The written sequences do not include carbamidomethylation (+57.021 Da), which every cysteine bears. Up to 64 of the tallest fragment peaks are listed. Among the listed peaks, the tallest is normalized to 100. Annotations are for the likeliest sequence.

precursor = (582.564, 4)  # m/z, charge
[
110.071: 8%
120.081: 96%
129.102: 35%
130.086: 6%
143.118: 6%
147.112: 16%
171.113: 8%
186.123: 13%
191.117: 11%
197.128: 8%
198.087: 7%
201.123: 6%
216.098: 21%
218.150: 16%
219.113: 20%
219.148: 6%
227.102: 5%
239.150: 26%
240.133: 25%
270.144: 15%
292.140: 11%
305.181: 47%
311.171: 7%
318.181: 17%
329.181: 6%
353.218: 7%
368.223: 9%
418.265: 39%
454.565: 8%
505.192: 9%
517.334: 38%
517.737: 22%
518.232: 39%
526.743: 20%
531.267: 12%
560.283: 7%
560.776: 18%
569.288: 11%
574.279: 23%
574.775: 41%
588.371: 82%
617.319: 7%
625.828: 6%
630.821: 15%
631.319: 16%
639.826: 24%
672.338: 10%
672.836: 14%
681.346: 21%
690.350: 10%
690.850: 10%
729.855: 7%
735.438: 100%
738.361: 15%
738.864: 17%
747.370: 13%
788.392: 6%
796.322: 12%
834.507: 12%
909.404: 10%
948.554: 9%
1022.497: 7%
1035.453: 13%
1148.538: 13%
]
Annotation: 110.071 immonium H; 120.081 b(2)-H2O++; 129.102 y(1)-H2O; 130.086 y(1)-NH3; 143.118 int. AV-CO; 147.112 y(1); 171.113 int. AV; 191.117 int. FA-CO; 198.087 int. TN-H2O; 201.123 y(2)-NH3; 216.098 int. TN; 218.150 y(2); 219.113 int. FA; 227.102 int. PE; 239.150 b(2)-H2O; 240.133 b(2)-NH3; 292.140 int. PGH; 305.181 y(3); 311.171 int. LTN-H2O; 318.181 int. VFA; 329.181 int. LTN; 368.223 y(7)++; 418.265 y(4); 505.192 int. PEYD; 517.334 y(5); 517.737 b(9)-H2O++; 518.232 b(9)-NH3++; 526.743 b(9)++; 531.267 b(5)-NH3; 574.279 b(10)-H2O++; 574.775 b(10)-NH3++; 588.371 y(6); 630.821 b(11)-H2O++; 631.319 b(11)-NH3++; 639.826 b(11)++; 681.346 b(12)-H2O++; 690.350 b(12)++; 690.850 b(12)++ M+1; 735.438 y(7); 738.361 b(13)-H2O++; 738.864 b(13)-NH3++; 747.370 b(13)++; 788.392 b(14)-NH3++; 834.507 y(8); 948.554 y(9); 1035.453 b(9)-NH3; 1148.538 b(10)-NH3
Peptide candidates:
* QKPGHPEYDILTNVFAVLSAK (0.99)
Modifications: none; Formula: C107H167N27O31; Monoisotopic mass: 2326.2321 Da; Share of listed intensity explained: 86%; Bond coverage: 11 of 20; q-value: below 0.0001; From protein: Small subunit processome component 20 homolog (Utp20, Q5XG71); Residues: 1223-1243; Precursor neutral mass: 2326.227 Da; Order taken from the database: Q1-D9

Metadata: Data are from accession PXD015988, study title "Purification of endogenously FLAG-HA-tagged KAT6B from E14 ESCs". Sample: Mus musculus. Recorded for this sample: strain: E14 embryonic stem cells; material: nuclear extract; genotype: endogenous N-terminal FLAG-HA-tagged Kat6b; treatment: FLAG affinity purification, bait KAT6B; extract: anti-FLAG pull-down eluate, in-gel trypsin digest. Protease for the digest: trypsin. The instrument was Orbitrap Fusion Lumos, and the fragmentation method was HCD.